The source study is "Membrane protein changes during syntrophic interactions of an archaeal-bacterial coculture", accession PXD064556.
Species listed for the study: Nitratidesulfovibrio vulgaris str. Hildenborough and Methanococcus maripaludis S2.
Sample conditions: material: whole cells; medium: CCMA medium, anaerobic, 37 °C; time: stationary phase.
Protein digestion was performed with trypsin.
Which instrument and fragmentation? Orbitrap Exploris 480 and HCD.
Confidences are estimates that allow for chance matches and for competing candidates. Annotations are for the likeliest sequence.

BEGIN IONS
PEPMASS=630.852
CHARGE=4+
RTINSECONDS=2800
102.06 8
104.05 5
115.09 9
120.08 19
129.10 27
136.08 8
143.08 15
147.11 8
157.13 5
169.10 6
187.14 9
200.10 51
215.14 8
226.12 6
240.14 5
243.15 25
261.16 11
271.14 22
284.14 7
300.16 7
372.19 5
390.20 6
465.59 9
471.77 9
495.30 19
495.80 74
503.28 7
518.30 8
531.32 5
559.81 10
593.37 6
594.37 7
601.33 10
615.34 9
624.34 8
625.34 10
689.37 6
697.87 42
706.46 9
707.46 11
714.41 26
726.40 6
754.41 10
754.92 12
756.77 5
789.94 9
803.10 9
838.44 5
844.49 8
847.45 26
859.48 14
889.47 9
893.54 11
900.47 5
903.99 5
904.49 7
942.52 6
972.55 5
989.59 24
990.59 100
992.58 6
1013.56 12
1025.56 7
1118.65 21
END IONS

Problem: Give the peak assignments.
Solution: 697.87 is y11(2+); 129.10 is y1-18; 847.45 is y14(2+); 714.41 is b6; 243.15 is y2-18; 1118.65 is y9; 120.08 is imm F; 859.48 is y7; 1013.56 is b9; 261.16 is y2; 754.41 is y12(2+); 601.33 is b5; 559.81 is y9(2+); 471.77 is b8(2+); 187.14 is a2; 803.10 is y20(3+); 615.34 is y10-18(2+); 789.94 is y13(2+); 465.59 is y11(3+); 624.34 is y10(2+); 147.11 is y1; 215.14 is b2; 102.06 is imm E; 518.30 is y4; 503.28 is y12(3+); 300.16 is int. IDA; 904.49 is y15(2+) 13C; 689.37 is y11-17(2+); 726.40 is y18(3+); 390.20 is y3; 942.52 is b8; 104.05 is imm M; 838.44 is y14-18(2+); 372.19 is y3-18; 903.99 is y15(2+)

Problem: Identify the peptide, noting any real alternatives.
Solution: {"LTEKELIDALFEMKDILKENK": 0.99}
Probably co-isolated: AAGAPWLSVFLK/2 at m/z 630.37, with 143.08 is b2; 200.10 is b3; 271.14 is b4; 593.37 is y5; 706.46 is y6; 989.59 is y8